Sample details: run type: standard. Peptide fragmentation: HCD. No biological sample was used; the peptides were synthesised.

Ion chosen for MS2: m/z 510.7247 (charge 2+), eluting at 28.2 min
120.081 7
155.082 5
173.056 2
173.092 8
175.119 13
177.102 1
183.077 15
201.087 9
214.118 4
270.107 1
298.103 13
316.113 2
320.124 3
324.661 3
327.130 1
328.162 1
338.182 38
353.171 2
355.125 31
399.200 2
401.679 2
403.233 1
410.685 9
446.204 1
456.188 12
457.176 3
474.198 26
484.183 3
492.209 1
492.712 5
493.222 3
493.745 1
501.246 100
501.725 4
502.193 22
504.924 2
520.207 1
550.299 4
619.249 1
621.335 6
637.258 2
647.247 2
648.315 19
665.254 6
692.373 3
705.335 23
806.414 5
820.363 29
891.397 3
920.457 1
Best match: EADGFYYR, probability 0.99
Modified residues: none | Intensity explained: 80% | Cleavages seen: 7 of 7 | Order not fixed by the main ion series: none
Annotated peaks: 175.119 = y1, 338.182 = y2, 501.246 = y3, 648.315 = y4, 324.661 = y4^2, 705.335 = y5, 353.171 = y5^2, 820.363 = y6, 410.685 = y6^2, 891.397 = y7, 446.204 = y7^2, 201.087 = b2, 316.113 = b3, 520.207 = b5, 401.679 = y6-H2O^2, 183.077 = b2-H2O, 298.103 = b3-H2O, 355.125 = b4-H2O, 502.193 = b5-H2O, 665.254 = b6-H2O, 173.092 = a2, 492.209 = a5, 501.725 = prec-H2O^2, 173.056 = int. DG, 320.124 = int. DGF, 120.081 = F immonium